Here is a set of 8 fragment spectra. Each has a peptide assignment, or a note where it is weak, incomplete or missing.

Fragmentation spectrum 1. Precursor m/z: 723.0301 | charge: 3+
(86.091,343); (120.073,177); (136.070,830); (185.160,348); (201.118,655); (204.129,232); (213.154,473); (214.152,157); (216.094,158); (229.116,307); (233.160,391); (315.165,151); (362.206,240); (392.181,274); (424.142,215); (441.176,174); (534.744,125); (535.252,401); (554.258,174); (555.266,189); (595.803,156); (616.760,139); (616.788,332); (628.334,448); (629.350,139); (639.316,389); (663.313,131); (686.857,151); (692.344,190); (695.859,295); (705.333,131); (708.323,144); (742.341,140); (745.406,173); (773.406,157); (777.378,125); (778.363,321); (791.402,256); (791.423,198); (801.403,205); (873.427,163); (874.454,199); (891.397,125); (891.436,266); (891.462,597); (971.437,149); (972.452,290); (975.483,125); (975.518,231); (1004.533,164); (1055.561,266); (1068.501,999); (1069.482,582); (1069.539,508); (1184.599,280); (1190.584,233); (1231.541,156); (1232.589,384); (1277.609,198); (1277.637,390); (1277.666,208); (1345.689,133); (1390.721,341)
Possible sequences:
1. ATSAVVITSTSGDSIVSTSMPR, probability 0.60
Fragment matches: 777.378 is y_7, 1190.584 is b_13, 1277.609 is b_14, 1390.721 is b_15

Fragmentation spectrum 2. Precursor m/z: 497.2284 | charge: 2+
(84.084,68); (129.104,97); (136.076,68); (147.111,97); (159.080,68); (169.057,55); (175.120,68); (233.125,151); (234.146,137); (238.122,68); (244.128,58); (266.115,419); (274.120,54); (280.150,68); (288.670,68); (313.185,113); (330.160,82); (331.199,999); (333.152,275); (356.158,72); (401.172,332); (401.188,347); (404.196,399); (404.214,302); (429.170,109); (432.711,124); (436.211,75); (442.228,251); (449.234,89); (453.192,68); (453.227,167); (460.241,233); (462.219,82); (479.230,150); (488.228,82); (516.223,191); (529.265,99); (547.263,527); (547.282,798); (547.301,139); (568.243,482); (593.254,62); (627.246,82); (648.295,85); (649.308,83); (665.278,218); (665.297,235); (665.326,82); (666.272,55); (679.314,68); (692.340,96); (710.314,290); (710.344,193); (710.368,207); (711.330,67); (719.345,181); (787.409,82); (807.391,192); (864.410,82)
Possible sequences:
1. EGPYSEPSK, probability 0.99
Fragment matches: 129.104 is y_1-H2O, 136.076 is immonium Y, 147.111 is y_1, 234.146 is y_2, 266.115 is b_3-H2O, 313.185 is y_3-H2O, 331.199 is y_3, 404.196 is y_7++, 429.170 is b_4-H2O, 432.711 is y_8++, 442.228 is y_4-H2O, 460.241 is y_4, 488.228 is parent-H2O++, 529.265 is y_5-H2O, 547.263 is y_5, 710.344 is y_6, 807.391 is y_7, 864.410 is y_8

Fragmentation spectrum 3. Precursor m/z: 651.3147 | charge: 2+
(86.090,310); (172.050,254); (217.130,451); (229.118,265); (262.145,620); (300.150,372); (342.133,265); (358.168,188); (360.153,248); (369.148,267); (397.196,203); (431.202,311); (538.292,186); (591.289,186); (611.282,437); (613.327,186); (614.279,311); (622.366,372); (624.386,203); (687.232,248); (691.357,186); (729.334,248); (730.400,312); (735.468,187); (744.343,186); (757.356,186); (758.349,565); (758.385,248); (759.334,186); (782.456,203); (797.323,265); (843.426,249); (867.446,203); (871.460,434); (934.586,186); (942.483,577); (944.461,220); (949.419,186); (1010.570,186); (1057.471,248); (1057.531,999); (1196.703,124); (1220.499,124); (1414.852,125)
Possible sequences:
1. MIDALFSFDSR, probability 0.90
Fragment matches: 360.153 is b_3, 431.202 is b_4, 611.282 is y_5, 691.357 is b_6, 758.349 is y_6, 942.483 is y_8

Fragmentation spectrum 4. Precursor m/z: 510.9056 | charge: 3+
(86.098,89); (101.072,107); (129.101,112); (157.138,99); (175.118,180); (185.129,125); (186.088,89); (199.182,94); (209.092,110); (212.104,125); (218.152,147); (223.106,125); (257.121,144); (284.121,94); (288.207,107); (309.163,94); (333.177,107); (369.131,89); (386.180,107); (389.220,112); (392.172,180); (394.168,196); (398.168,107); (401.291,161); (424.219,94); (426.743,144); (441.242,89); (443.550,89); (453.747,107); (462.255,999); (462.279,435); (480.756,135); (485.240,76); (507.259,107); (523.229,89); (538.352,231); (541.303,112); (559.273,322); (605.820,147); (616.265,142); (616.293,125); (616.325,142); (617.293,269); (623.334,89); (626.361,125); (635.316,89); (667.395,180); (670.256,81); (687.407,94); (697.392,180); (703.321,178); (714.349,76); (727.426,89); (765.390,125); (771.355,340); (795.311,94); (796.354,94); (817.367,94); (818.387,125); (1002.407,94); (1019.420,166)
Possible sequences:
1. ALGQAASDNSGPEDAK, probability 0.99
Fragment matches: 86.098 is immonium L/I, 101.072 is immonium Q, 129.101 is y_1-H2O, 185.129 is b_2, 218.152 is y_2, 333.177 is y_3, 424.219 is b_5-NH3, 441.242 is b_5, 559.273 is y_5, 616.293 is y_6, 703.321 is y_7, 714.349 is b_8, 817.367 is y_8, 1002.407 is y_10-NH3, 1019.420 is y_10

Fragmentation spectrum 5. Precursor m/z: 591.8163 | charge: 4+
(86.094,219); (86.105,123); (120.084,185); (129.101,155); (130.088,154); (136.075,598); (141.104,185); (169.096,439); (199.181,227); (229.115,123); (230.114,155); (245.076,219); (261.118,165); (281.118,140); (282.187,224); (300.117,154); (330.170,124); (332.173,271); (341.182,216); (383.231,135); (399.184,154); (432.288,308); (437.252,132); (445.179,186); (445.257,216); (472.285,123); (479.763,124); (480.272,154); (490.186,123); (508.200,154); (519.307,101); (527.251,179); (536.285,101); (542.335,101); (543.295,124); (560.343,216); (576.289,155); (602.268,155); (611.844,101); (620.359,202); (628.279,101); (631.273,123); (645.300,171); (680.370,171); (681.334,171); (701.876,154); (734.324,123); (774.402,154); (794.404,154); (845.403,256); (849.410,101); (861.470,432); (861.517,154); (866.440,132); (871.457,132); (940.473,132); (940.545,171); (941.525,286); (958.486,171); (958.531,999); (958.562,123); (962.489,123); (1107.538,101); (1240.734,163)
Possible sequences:
1. LLSSAFDEVYPALPSDVQTAIK, probability 0.90
Fragment matches: 86.094 is immonium L/I, 120.084 is immonium F, 130.088 is y_1-NH3, 136.075 is immonium Y, 199.181 is a_2, 383.231 is b_4-H2O, 432.288 is y_4, 472.285 is b_5, 479.763 is y_9++, 527.251 is PSDVQ internal, 542.335 is y_5-H2O, 560.343 is y_5, 611.844 is y_12-NH3++, 620.359 is y_12++, 701.876 is y_13++, 845.403 is b_8-H2O, 861.470 is y_8, 958.531 is y_9, 962.489 is b_9, 1107.538 is b_10-H2O

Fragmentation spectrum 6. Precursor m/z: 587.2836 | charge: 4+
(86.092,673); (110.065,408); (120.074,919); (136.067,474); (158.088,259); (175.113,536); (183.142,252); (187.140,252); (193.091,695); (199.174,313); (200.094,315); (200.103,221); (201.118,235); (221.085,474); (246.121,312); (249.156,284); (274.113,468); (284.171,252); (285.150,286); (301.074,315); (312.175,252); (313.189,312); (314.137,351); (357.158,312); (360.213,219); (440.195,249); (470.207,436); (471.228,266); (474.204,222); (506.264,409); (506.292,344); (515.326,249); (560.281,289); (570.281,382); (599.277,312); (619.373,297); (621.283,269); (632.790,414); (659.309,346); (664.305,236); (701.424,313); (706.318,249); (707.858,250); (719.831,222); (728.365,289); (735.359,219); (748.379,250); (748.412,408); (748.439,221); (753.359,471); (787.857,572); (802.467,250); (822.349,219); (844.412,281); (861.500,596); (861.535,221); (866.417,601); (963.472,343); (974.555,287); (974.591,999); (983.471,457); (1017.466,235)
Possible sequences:
1. SWQGVTIYFSGHETPGEGEHK, probability 0.90
Fragment matches: 246.121 is a_2, 284.171 is y_2, 599.277 is y_5, 632.790 is y_12++, 659.309 is b_6, 706.318 is y_13++, 753.359 is y_7, 787.857 is y_14++

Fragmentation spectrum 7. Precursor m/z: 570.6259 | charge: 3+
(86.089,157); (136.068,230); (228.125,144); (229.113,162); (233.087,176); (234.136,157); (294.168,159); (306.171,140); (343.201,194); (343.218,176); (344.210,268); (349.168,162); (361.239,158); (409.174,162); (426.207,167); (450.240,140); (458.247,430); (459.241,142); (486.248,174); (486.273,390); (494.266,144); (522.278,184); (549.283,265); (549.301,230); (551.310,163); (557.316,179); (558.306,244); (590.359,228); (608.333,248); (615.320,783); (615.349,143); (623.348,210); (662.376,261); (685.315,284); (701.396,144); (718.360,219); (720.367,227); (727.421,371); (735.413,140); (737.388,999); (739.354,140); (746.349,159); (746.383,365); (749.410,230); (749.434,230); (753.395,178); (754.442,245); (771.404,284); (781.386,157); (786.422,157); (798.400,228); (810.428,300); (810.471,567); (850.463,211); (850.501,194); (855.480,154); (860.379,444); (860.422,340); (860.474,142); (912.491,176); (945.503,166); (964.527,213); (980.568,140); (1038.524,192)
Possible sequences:
1. RSLEEMNINTDIFK, probability 0.90
Fragment matches: 486.273 is b_4, 615.320 is b_5, 623.348 is y_5, 718.360 is a_6, 720.367 is y_6-NH3, 737.388 is y_6, 746.349 is b_6, 850.463 is y_7, 860.379 is b_7, 964.527 is y_8

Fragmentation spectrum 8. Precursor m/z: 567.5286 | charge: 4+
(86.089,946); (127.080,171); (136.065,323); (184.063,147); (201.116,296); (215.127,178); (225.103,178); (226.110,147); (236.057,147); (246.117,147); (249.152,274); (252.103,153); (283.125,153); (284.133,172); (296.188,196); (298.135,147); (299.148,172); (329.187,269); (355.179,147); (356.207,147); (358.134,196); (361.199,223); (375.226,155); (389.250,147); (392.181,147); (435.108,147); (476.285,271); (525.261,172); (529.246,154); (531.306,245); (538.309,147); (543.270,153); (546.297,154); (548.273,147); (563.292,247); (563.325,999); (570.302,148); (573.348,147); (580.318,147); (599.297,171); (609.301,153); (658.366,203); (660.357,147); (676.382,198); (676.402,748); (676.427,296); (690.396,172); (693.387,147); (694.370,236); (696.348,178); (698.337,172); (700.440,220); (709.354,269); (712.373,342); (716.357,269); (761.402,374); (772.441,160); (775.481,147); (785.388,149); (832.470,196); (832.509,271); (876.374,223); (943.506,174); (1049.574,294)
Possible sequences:
1. LSLQNC[+57.0215]C[+57.0215]LTGAGC[+57.0215]GVLSSTLR, probability 0.90
Fragment matches: 389.250 is y_3, 476.285 is y_4, 538.309 is b_5-H2O, 546.297 is y_5-NH3, 563.325 is y_5, 676.402 is y_6, 698.337 is b_6-H2O, 775.481 is y_7, 876.374 is b_7

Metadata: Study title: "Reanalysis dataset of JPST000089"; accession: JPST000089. Sampled organism(s): Homo sapiens. Digest: trypsin. The experiment used TripleTOF 5600 as its mass spectrometer.